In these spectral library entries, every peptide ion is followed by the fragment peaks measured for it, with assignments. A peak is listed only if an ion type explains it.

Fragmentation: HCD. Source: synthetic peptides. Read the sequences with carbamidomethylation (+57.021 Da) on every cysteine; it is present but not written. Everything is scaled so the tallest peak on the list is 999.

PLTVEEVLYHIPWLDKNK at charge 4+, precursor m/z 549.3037
129.102 129 y1-H2O+
136.076 149 Imm-Y
173.128 580 int. TV-CO
183.149 755 a2+
201.123 392 int. TV
211.144 463 b2+
312.191 171 b3+
411.260 147 b4+
414.212 242 int. LYH
438.572 211 y10+++
450.750 144 y7++
476.266 186 y11+++
476.601 210 y11+++ iso1
504.278 402 y4+
507.292 141 y8++
509.291 171 y12+++
509.623 229 y12+++ iso1
540.303 225 b5+
544.800 844 p-H2O++++
545.051 918 p-NH3++++
545.302 918 p-NH3++++ iso1
575.821 410 y9++
591.313 143 b10++
617.362 235 y5+
628.337 159 y15+++
647.854 234 b11++
651.336 158 b6-H2O+
657.354 756 y10++
662.023 519 y16+++
669.346 633 b6+
713.895 877 y11++
763.430 415 y12++
768.413 381 b7+
827.950 338 y13++
883.466 156 y7-NH3+
892.472 999 y14++
900.494 615 y7+
942.004 171 y15++
Est. probability: 99%

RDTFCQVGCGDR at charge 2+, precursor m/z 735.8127
112.086 36 Imm-R-NH3
157.108 32 y1-H2O+
175.119 364 y1+
272.134 138 b2+
547.194 60 y5-NH3+
564.213 30 y5+
663.283 26 y6+
680.265 26 b5+
726.804 281 p-H2O++
727.300 999 p-NH3++
808.328 46 b6+
907.412 93 b7+
1124.450 26 b9+
1199.493 147 y10+
1296.499 322 b11+
1314.522 65 y11+
Est. probability: 99%

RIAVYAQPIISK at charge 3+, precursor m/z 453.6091
129.102 79 y1-H2O+
130.086 27 y1-NH3+
136.076 611 Imm-Y
147.113 83 y1+
183.149 214 int. PI-CO
200.103 84 int. AQ
201.123 29 int. IS
207.112 49 int. YA-CO
211.144 381 int. PI
216.134 49 y2-H2O+
234.144 266 y2+
235.107 36 int. YA
279.186 149 y5++
302.184 25 b5++
313.233 29 a3+
324.229 128 int. PII
329.218 31 y3-H2O+
334.211 50 y6-H2O++
337.702 39 b6++
341.228 144 b3+
347.228 320 y3+
411.259 71 int. PIIS
412.303 241 a4+
440.297 831 b4+
460.311 92 y4+
539.360 28 y5-H2O+
557.365 807 y5+
575.366 246 a5+
603.360 999 b5+
646.403 260 a6+
667.413 61 y6-H2O+
668.398 184 y6-NH3+
674.398 450 b6+
739.433 44 y7-NH3+
756.460 65 y7+
774.459 66 a7+
802.456 114 b7+
Est. probability: 99%

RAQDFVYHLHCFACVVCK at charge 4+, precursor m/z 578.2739
120.081 801 Imm-F
129.102 264 y1-H2O+
133.043 285 Imm-C(cam)
136.076 295 Imm-Y
147.113 204 y1+
307.143 518 y2+
406.212 494 y3+
471.231 946 b4+
476.559 668 b11+++
505.281 460 y4+
509.250 199 b8++
522.227 258 y8++
525.582 490 b12+++
549.261 569 b13+++
602.604 253 b14+++
613.953 212 y14+++
614.288 265 y14+++ iso1
618.299 965 b5+
634.320 562 b10++
647.298 203 y10++
665.311 999 y5+
714.335 526 b11++
715.828 438 y11++
717.368 433 b6+
736.349 724 y6+
797.360 910 y12++
823.388 347 b13++
846.895 284 y13++
903.405 224 b14++
Est. probability: 99%

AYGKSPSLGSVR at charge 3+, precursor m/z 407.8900
136.076 710 Imm-Y
175.118 99 y1+
186.123 403 int. GK
207.112 839 a2+
235.107 113 b2+
255.145 101 int. GKS-H2O
273.155 147 int. GKS
274.187 55 y2+
349.186 52 int. YGK
358.209 113 y7++
361.219 125 y3+
401.725 49 y8++
418.240 999 y4+
420.223 46 b4+
436.218 104 int. YGKS
465.771 62 y9++
485.277 141 y10-H2O++
494.282 372 y10++
507.256 63 b5+
531.324 283 y5+
575.813 231 y11++
618.357 132 y6+
673.329 139 b7-H2O+
691.341 165 b7+
697.404 39 y7-H2O+
715.408 742 y7+
784.432 123 y8-H2O+
802.440 560 y8+
Est. probability: 99%

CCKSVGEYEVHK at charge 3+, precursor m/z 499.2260
102.054 156 Imm-E
110.071 594 Imm-H
129.102 999 y1-H2O+
130.086 303 y1-NH3+
133.042 187 a1+
136.076 506 Imm-Y
147.113 420 y1+
159.076 134 int. GE-CO
187.071 131 int. GE
237.134 155 int. VH
266.160 236 y2-H2O+
284.171 473 y2+
321.068 209 b2+
338.174 253 y5++
383.239 249 y3+
431.207 143 y7++
494.267 138 y4-H2O+
512.283 356 y4+
518.184 157 b4-H2O+
519.170 143 b4-NH3+
536.193 232 b4+
635.269 121 b5+
657.334 123 y5-H2O+
675.346 560 y5+
821.325 121 b7+
843.392 128 y7-H2O+
861.411 401 y7+
Est. probability: 99%